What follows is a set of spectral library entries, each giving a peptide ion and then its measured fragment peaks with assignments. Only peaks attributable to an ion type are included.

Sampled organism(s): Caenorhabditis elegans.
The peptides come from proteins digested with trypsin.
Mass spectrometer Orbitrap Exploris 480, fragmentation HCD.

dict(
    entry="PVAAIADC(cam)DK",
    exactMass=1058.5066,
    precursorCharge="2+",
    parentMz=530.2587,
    data=[(129.102, 91, "y1-H2O"), (130.086, 36, "y1-NH3"), (133.042, 34, "Imm-C(cam)"), (143.117, 20, "internal-VA-CO"), (147.112, 63, "y1"), (157.133, 57, "internal-AI-CO"), (169.133, 1000, "a2"), (171.112, 22, "internal-VA"), (185.128, 62, "internal-AI"), (197.127, 492, "b2"), (242.149, 66, "internal-VAA"), (256.165, 36, "internal-AAI"), (268.164, 223, "b3"), (276.064, 28, "internal-DC(cam)"), (296.104, 76, "y5-NH3 2+"), (311.207, 32, "a4"), (339.201, 139, "b4"), (422.167, 165, "y3"), (424.290, 26, "a5"), (452.286, 25, "b5"), (462.126, 32, "internal-ADC(cam)D"), (537.192, 137, "y4"), (608.230, 287, "y5"), (721.315, 227, "y6"), (792.350, 214, "y7"), (863.387, 797, "y8"), (962.455, 206, "y9")]
)
Probability: 99%

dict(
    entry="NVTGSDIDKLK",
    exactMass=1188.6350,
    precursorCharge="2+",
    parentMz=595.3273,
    data=[(129.102, 68, "y1-H2O"), (130.085, 32, "y1-NH3"), (147.112, 75, "y1"), (173.128, 39, "internal-VT-CO"), (186.123, 1000, "a2"), (197.091, 21, "b2-NH3"), (201.122, 26, "internal-VT"), (214.118, 331, "b2"), (260.195, 31, "y2"), (297.154, 15, "b3-H2O"), (298.138, 17, "b3-NH3"), (315.165, 58, "b3"), (361.133, 31, "internal-TGSD"), (388.290, 65, "y3"), (438.242, 16, "y8 2+"), (479.761, 37, "y9-H2O 2+"), (480.256, 15, "y9-NH3 2+"), (488.767, 164, "y9 2+"), (503.317, 44, "y4"), (529.295, 22, "y10-H2O 2+"), (538.301, 47, "y10 2+"), (586.312, 95, "precursor-H2O 2+"), (616.398, 48, "y5"), (731.427, 36, "y6"), (818.457, 55, "y7"), (857.468, 15, "y8-H2O"), (875.479, 272, "y8"), (958.522, 51, "y9-H2O"), (976.526, 833, "y9"), (1043.530, 21, "b10")]
)
Probability: 99%

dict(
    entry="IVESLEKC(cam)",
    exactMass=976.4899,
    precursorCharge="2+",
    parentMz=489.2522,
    data=[(133.042, 20, "Imm-C(cam)"), (173.127, 44, "internal-SL-CO"), (179.048, 60, "y1"), (185.164, 1000, "a2"), (199.071, 21, "internal-ES-H2O"), (201.122, 114, "internal-SL"), (213.159, 343, "b2"), (215.138, 64, "internal-LE-CO"), (217.080, 19, "internal-ES"), (229.118, 59, "internal-VE"), (240.132, 168, "internal-EK-H2O"), (243.133, 44, "internal-LE"), (258.143, 61, "internal-EK"), (307.142, 260, "y2"), (312.153, 79, "internal-ESL-H2O"), (330.166, 63, "internal-ESL"), (342.204, 22, "b3"), (418.174, 37, "y3-H2O"), (432.712, 22, "y7 2+"), (436.184, 104, "y3"), (459.203, 72, "internal-ESLE"), (549.271, 68, "y4"), (618.289, 25, "y5-H2O"), (636.297, 200, "y5"), (747.328, 140, "y6-H2O"), (765.340, 546, "y6"), (864.407, 183, "y7")]
)
Probability: 99%

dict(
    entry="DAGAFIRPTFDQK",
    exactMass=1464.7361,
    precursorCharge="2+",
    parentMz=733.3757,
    data=[(120.080, 103, "Imm-F"), (129.065, 48, "internal-AG"), (129.102, 355, "y1-H2O"), (130.085, 174, "y1-NH3"), (147.112, 342, "y1"), (159.076, 210, "a2"), (187.071, 226, "b2"), (244.091, 540, "b3"), (257.159, 303, "y2-H2O"), (258.142, 608, "y2-NH3"), (275.170, 399, "y2"), (315.129, 246, "b4"), (390.194, 62, "y3"), (434.203, 75, "a5"), (462.198, 94, "b5"), (537.265, 43, "y4"), (611.830, 40, "y10 2+"), (640.341, 68, "y11 2+"), (667.352, 39, "y12-NH3 2+"), (675.856, 192, "y12 2+"), (724.361, 59, "precursor-H2O 2+"), (724.863, 194, "precursor-NH3 2+"), (731.380, 193, "b7"), (874.448, 45, "y7-NH3"), (875.444, 50, "y7-NH3 13C"), (891.465, 141, "y7"), (929.474, 56, "b9"), (1004.546, 109, "y8"), (1048.551, 51, "a10"), (1076.536, 222, "b10"), (1134.591, 121, "y9-NH3"), (1151.612, 182, "y9"), (1191.574, 1000, "b11"), (1279.679, 55, "y11"), (1319.622, 193, "b12")]
)
Probability: 99%

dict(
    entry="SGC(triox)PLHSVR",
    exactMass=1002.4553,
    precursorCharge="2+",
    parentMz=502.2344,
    data=[(145.060, 16, "b2"), (158.092, 22, "y1-NH3"), (175.118, 293, "y1"), (183.148, 142, "internal-PL-CO"), (211.143, 51, "internal-PL"), (249.641, 219, "y4 2+"), (257.159, 60, "y2-NH3"), (274.186, 53, "y2"), (296.053, 19, "b3"), (297.178, 12, "y5-H2O 2+"), (306.183, 68, "y5 2+"), (345.704, 92, "y6-H2O 2+"), (348.201, 58, "internal-PLH"), (354.709, 1000, "y6 2+"), (361.217, 301, "y3"), (393.106, 19, "b4"), (421.201, 20, "y7-H2O 2+"), (430.202, 45, "y7 2+"), (481.253, 14, "y4-NH3"), (498.275, 322, "y4"), (499.195, 14, "internal-C(triox)PLH"), (611.359, 103, "y5"), (643.241, 49, "b6"), (708.417, 57, "y6")]
)
Probability: 90%